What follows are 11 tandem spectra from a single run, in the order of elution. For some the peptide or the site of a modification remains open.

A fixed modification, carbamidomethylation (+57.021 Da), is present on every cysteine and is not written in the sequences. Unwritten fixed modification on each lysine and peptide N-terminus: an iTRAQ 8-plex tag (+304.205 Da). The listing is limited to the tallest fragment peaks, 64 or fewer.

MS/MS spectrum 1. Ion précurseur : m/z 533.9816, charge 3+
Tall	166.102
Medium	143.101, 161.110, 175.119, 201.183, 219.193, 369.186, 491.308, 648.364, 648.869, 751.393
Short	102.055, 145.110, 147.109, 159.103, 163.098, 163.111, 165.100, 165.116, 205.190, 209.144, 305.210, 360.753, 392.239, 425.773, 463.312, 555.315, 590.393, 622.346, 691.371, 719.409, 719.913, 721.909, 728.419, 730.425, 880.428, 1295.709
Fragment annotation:
175.12 → y1 +R
360.75 → y3^2 +LK
555.32 → y6^2 +MEE
392.24 → b1 +S
491.31 → b2 +V
622.35 → b3 +M
751.39 → b4 +E
880.43 → b5 +E
590.39 → y2-NH3
463.31 → a2
102.06 → immonium E
305.21 → cleaved tag
Best hit: SVMEELKR
ID confidence: 0.85
Runners-up: something else (0.15)
Cleavages seen: 6 of 7 | Order not fixed by the main ion series: L6-K7

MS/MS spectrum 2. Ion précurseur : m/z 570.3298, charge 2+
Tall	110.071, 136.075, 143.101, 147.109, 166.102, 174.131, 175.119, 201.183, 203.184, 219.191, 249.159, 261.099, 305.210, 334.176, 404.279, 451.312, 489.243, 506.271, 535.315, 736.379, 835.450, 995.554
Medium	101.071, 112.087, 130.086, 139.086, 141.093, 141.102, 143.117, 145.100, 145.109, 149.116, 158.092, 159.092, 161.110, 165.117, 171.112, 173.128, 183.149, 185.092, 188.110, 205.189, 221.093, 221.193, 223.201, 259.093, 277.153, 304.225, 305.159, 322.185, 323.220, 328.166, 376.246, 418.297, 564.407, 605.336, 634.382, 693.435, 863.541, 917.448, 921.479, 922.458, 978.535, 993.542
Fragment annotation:
175.12 → y1 +R
322.19 → y2 +F
506.27 → y4 +PS
605.34 → y5 +V
736.38 → y6 +M
404.28 → b1 +V
535.32 → b2 +M
634.38 → b3 +V
158.09 → y1-NH3
305.16 → y2-NH3
489.24 → y4-NH3
328.17 → internal MVP
112.09 → immonium R-NH3
305.21 → cleaved tag
Best hit: VMVPSFR
ID confidence: 0.65
Runners-up: something else (0.35)

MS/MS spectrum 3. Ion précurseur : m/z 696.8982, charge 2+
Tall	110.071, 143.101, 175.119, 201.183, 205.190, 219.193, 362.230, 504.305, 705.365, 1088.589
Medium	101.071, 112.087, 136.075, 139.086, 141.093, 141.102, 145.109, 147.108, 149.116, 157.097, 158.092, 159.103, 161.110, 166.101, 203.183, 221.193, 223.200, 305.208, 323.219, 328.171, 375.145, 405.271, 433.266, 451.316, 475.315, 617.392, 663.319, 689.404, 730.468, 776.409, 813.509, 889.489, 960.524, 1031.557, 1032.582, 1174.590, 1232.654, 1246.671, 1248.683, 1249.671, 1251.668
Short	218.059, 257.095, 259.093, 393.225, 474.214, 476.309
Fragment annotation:
175.12 → y1 +R
776.41 → y7
889.49 → y8 +L
960.52 → y9 +A
1031.56 → y10 +A
362.23 → b1 +G
433.27 → b2 +A
504.31 → b3 +A
617.39 → b4 +L
158.09 → y1-NH3
405.27 → a2
476.31 → a3
112.09 → immonium R-NH3
Best hit: GAALVTAVACR
ID confidence: 0.75
Runners-up: something else (0.25)

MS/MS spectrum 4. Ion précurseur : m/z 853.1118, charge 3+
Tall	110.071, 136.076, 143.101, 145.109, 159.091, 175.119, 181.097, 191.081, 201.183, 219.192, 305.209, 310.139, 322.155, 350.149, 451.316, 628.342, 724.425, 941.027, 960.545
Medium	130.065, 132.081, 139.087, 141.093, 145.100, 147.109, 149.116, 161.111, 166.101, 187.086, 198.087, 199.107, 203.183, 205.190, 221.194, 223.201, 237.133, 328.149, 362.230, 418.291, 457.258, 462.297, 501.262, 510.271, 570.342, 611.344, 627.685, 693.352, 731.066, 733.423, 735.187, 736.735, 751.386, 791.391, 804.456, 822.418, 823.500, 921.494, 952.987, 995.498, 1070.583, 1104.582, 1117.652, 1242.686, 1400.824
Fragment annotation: none
Best hit: no confident match

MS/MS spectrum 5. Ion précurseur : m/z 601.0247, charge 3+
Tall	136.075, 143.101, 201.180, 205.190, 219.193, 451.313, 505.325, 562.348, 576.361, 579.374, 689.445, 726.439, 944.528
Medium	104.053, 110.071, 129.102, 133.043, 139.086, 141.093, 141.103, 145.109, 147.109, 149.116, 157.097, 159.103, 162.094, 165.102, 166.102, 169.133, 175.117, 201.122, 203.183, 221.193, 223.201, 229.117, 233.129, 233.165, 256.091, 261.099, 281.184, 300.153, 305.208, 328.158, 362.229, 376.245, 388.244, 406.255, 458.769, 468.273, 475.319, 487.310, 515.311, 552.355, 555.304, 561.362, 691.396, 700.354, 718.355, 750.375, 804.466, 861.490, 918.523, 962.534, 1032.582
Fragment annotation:
451.31 → y1 +K
579.37 → y2 +Q
726.44 → y3 +F
406.26 → b1 +T
505.33 → b2 +V
576.36 → b3 +A
689.45 → b4 +L
804.47 → b5 +D
861.49 → b6 +G
962.53 → b7 +T
561.36 → y2-H2O
562.35 → y2-NH3
487.31 → b2-H2O
944.53 → b7-H2O
201.12 → internal LD-CO
229.12 → internal LD
300.15 → internal ALD
305.21 → cleaved tag
Best hit: TVALDGTLFQK
ID confidence: 0.99
Cleavages seen: 10 of 10 | Order not fixed by the main ion series: none

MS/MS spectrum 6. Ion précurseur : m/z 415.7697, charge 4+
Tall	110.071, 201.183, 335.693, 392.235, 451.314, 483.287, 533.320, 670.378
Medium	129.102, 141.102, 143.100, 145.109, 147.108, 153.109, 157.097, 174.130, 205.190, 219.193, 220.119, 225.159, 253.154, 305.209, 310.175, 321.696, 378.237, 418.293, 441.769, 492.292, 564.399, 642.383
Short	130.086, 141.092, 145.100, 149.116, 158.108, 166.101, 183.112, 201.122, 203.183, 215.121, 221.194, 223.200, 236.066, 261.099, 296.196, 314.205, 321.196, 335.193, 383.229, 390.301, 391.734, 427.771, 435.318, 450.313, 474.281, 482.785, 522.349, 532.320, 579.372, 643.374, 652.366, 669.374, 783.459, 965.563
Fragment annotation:
451.31 → y1 +K
564.40 → y2 +L
642.38 → b3 +TVH
321.70 → b3^2
378.24 → b4^2 +L
427.77 → b5^2 +V
492.29 → b6^2 +E
965.56 → b6-H2O
483.29 → b6-H2O^2
110.07 → immonium H
305.21 → cleaved tag
Best hit: TVHLVELLK
ID confidence: 0.75
Runners-up: something else (0.25)

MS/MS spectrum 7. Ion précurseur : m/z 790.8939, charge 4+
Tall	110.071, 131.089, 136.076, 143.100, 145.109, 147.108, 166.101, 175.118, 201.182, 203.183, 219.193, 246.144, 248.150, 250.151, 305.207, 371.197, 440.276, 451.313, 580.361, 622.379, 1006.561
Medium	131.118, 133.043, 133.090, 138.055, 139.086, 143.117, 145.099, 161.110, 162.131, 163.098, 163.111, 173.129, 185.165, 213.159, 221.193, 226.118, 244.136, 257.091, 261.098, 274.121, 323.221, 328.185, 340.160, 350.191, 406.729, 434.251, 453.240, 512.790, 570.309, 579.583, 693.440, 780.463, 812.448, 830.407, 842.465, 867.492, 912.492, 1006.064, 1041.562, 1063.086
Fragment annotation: none
Best hit: no reliable match

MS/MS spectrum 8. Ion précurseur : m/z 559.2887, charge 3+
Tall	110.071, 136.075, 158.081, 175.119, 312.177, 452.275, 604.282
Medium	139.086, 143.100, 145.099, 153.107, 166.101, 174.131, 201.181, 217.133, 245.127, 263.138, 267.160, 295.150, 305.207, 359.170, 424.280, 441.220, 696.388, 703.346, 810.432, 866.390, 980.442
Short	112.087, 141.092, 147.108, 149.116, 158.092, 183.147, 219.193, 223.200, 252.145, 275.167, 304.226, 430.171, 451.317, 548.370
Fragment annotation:
175.12 → y1 +R
312.18 → y2 +H
441.22 → y3 +E
604.28 → y4 +Y
703.35 → y5 +V
980.44 → y7 +NY
452.28 → b1 +F
696.39 → b3 +PF
810.43 → b4 +N
158.09 → y1-NH3
295.15 → y2-NH3
424.28 → a1
217.13 → internal PF-CO
245.13 → internal PF
263.14 → internal YV
359.17 → internal PFN
430.17 → internal YEH
110.07 → immonium H
112.09 → immonium R-NH3
136.08 → immonium Y
Best hit: FPFNYVYEHR
ID confidence: 0.99
Cleavages seen: 8 of 9 | Species: Ctenopharyngodon idella | Order not fixed by the main ion series: P2-F3

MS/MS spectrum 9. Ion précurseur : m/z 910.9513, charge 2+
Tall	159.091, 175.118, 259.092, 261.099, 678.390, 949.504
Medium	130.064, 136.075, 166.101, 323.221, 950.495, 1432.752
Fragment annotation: none
Best hit: unidentified

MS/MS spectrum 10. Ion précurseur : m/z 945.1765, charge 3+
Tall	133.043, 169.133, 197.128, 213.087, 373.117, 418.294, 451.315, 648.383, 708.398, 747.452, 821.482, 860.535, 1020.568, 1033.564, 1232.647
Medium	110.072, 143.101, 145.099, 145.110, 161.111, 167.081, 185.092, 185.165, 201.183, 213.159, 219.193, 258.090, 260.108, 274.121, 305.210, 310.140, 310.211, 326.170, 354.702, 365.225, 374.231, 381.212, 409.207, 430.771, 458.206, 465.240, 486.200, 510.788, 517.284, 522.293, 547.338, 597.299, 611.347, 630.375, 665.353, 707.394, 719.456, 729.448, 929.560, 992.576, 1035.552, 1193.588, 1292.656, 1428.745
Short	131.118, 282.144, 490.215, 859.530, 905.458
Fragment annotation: none
Best hit: none found

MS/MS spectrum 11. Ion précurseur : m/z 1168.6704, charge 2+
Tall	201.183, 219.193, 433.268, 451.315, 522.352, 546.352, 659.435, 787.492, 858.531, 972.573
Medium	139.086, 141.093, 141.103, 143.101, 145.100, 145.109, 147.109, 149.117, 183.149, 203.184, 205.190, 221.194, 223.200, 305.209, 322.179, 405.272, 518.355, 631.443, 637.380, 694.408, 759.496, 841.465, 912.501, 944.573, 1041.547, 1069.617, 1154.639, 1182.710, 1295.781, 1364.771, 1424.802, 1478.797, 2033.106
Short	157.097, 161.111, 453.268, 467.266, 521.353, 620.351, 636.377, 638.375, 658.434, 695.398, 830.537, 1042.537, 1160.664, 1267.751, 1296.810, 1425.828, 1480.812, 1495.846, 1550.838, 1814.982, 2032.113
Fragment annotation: none
Best hit: none found

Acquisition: Enzyme used for proteolysis: trypsin. Acquisition was done on Q Exactive.